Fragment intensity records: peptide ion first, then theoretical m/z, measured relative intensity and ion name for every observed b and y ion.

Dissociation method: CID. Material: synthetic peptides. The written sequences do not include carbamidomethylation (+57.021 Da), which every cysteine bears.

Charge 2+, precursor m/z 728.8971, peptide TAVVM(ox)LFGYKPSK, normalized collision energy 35
[234.145,500] y2
[272.160,2199] b3
[331.198,8398] y3
[340.192,200] y6^2+
[371.229,1000] b4
[413.727,100] y7^2+
[459.293,4199] y4
[470.269,900] y8^2+
[518.264,900] b5
[543.786,1100] y9^2+
[593.320,6201] y10^2+
[612.328,200] b11^2+
[622.356,4199] y5
[631.348,2199] b6
[642.855,4699] y11^2+
[655.844,900] b12^2+
[678.373,1700] y12^2+
[679.377,9701] y6
[778.417,1500] b7
[826.446,9999] y7
[835.438,1000] b8
[939.530,6601] y8
[998.502,3701] b9
[1086.565,5800] y9
[1126.597,1600] b10
[1185.634,3200] y10
[1223.649,200] b11
[1284.702,700] y11
[1310.681,1100] b12

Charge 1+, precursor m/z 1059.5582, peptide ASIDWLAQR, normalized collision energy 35
[487.299,100] y4
[573.267,200] b5
[673.378,9999] y5
[686.351,200] b6
[757.388,100] b7
[788.405,200] y6

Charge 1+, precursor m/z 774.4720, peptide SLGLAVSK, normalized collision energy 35
[234.145,1883] y2
[258.145,2319] b3
[371.229,2463] b4
[404.250,9999] y4
[442.266,3767] b5
[517.334,8983] y5
[541.334,5654] b6
[628.366,2898] b7